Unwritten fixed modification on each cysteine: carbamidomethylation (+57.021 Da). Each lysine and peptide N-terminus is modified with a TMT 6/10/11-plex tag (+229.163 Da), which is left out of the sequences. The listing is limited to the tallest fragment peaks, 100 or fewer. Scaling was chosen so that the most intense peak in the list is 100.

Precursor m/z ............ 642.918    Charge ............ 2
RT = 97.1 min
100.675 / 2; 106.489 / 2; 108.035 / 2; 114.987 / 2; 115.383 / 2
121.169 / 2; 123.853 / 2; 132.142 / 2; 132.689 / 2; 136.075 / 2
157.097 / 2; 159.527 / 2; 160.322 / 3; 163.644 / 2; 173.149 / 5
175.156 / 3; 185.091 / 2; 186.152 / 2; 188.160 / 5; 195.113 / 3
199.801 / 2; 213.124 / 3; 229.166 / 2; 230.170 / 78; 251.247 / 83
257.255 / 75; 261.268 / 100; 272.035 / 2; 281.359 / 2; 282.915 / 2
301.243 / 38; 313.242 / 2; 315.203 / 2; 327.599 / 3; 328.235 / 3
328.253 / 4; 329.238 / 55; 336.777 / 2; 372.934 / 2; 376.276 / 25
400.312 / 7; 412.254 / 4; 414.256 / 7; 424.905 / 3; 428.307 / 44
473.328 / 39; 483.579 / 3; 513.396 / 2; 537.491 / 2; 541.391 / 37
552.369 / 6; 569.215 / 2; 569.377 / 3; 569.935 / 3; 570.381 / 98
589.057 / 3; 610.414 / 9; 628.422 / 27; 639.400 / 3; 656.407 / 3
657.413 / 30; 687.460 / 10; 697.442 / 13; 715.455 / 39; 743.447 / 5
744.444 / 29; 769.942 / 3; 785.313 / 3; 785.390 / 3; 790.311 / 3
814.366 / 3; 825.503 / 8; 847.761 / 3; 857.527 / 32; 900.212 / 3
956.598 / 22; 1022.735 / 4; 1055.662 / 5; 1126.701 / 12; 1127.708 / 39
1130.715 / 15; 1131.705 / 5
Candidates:
1. VVLSSPPK: 99%
PTMs: only the fixed ones
Formula: C54[13C]8H107N11[15N]2O15
Monoisotopic mass: 1283.8219 Da
Matched intensity: 58%
Species: Mytilus galloprovincialis
Peaks accounted for: y3 = 570.381 | cleaved tag = 230.170 | b1 = 329.238 | b2 = 428.307 | y2 = 473.328 | b5 = 715.455 | a1 = 301.243 | b3 = 541.391 | y6 = 857.527 | y4 = 657.413 | y5 = 744.444 | b4 = 628.422 | y1 = 376.276 | y7 = 956.598 | b5-H2O = 697.442 | a5 = 687.460 | b4-H2O = 610.414 | a2 = 400.312 | y3-H2O = 552.369 | y4-H2O = 639.400 | PP internal = 195.113 | a3 = 513.396 | SP internal = 185.091 | SP-CO internal = 157.097

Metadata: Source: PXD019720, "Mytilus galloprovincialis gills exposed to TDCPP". Sample source (organism): Mytilus galloprovincialis. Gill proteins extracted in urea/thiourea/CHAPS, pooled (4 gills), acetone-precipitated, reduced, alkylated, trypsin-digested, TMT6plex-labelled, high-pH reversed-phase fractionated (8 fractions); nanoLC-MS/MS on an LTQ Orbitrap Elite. Experimental condition: run type: fraction series; material: gills; mixed conditions: control, solvent control (acetone) and TDCPP 10 µg/L at 7 and 28 days; extract: high pH reversed-phase peptide fraction; fraction: fraction 7. The proteins were cleaved with trypsin. Spectrometer: LTQ Orbitrap Elite.